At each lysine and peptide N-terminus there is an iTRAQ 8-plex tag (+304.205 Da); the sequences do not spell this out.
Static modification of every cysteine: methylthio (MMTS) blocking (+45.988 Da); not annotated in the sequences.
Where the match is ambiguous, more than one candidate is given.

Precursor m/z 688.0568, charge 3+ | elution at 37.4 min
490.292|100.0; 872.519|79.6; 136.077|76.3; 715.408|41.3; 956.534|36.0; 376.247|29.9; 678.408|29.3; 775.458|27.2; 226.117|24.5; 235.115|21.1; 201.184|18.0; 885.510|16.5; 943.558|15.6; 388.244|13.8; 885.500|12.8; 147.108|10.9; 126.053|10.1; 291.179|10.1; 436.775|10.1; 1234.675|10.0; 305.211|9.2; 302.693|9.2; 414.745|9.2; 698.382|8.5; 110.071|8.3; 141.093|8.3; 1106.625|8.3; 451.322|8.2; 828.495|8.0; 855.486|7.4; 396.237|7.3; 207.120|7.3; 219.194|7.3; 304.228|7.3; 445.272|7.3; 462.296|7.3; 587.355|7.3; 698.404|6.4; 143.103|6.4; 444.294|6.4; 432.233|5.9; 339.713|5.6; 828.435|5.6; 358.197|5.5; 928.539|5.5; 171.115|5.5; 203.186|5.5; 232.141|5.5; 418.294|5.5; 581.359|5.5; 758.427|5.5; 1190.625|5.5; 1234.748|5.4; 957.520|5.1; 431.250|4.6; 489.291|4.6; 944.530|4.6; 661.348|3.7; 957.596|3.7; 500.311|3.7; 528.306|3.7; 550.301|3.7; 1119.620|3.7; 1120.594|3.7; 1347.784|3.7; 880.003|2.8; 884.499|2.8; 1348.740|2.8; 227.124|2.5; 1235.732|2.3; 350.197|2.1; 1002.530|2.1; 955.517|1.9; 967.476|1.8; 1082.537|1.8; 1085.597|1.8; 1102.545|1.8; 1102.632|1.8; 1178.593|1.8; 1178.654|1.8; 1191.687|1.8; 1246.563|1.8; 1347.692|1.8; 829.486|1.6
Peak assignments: 490.292: b2, 872.519: y8, 136.077: imm(Y), 715.408: b4, 956.534: b7, 376.247: b1, 678.408: y6, 775.458: y7, 885.510: b6, 943.558: y9, 291.179: y5++, 1234.675: y12, 698.382: b4-NH3, 110.071: imm(H), 1106.625: y10, 828.495: b5, 855.486: y8-NH3, 462.296: a2, 587.355: b3, 444.294: y4, 171.115: int(LG), 232.141: y2, 581.359: y5, 758.427: y7-NH3, 1190.625: b9, 944.530: b16++, 1119.620: b8
Candidate peptides: {"ANPQLGAYAPPPHVIGR": "confident"}
Mods: only the fixed ones
Mass error: +2.9 ppm
Explained intensity: 63%
Cleavages seen: 15 of 16
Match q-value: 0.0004
Precursor neutral mass: 2061.149 Da
Order not fixed by the main ion series: V14-I15

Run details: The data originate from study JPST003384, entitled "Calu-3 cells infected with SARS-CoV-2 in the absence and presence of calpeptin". Species of origin: Homo sapiens. Sample conditions: strain: Calu-3; material: cells. Digested with trypsin. Mass spectrometer used: TripleTOF 5600.